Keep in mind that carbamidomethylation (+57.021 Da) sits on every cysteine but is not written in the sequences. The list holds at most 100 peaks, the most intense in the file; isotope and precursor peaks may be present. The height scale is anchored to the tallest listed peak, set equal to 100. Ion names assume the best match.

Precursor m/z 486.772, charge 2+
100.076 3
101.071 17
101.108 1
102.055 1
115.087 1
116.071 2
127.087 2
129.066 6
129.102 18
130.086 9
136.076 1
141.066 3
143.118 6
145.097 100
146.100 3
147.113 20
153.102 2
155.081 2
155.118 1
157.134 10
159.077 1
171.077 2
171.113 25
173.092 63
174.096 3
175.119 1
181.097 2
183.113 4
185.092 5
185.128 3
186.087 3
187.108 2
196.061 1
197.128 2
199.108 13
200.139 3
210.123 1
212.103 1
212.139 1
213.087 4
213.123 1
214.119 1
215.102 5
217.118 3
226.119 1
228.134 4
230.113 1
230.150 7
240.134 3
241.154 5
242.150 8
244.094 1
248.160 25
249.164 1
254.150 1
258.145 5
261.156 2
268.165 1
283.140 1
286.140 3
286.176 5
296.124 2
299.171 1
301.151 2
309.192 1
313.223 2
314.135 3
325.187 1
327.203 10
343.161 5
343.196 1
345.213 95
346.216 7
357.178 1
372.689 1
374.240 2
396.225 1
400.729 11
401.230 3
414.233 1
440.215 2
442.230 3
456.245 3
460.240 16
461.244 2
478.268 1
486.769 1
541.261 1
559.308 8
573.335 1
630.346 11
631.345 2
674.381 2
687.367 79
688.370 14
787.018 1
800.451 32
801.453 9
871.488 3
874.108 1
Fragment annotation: internal-GA-CO 101.07; imm(K) 101.11; internal-GA 129.07; y(1)-H2O 129.10; y(1)-NH3 130.09; internal-IG-CO 143.12; a(2) 145.10; a(2) isotope 146.10; y(1) 147.11; b(2)-H2O 155.08; internal-AI-CO 157.13; internal-IG 171.11; b(2) 173.09; b(2) isotope 174.10; internal-PT-H2O 181.10; internal-DP-CO 185.09; internal-AI 185.13; internal-VD-CO 187.11; internal-PT 199.11; internal-DP 213.09; internal-VD 215.10; internal-GAV 228.13; y(2)-H2O 230.15; internal-AIG 242.15; y(2) 248.16; y(2) isotope 249.16; b(3)-H2O 268.17; internal-AVD 286.14; b(3) 286.18; internal-DPT-H2O 296.12; internal-DPT 314.14; b(4)-H2O 325.19; y(3)-H2O 327.20; internal-GAVD 343.16; b(4) 343.20; y(3) 345.21; y(3) isotope 346.22; b(5)-H2O 396.23; y(8)++ 400.73; y(8)++ isotope 401.23; b(5) 414.23; y(4)-H2O 442.23; y(4) 460.24; y(4) isotope 461.24; prec++ 486.77; y(5) 559.31; y(6) 630.35; y(6) isotope 631.35; y(7) 687.37; y(7) isotope 688.37; y(8) 800.45; y(8) isotope 801.45; y(9) 871.49
Ranked matches:
1. TAIGAVDPTK, 0.99
Chemical formula: C42H73N11O15; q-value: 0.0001; Order not fixed by the main ion series: none

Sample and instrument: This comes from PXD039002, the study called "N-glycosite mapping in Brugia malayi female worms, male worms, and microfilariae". The sample was taken from Brugia malayi. Sample conditions: material: whole worms; time: adult male; treatment: PNGase F deglycosylation in 18O water; extract: total tryptic peptides (no enrichment). Enzyme used for proteolysis: trypsin. Recorded on Q Exactive.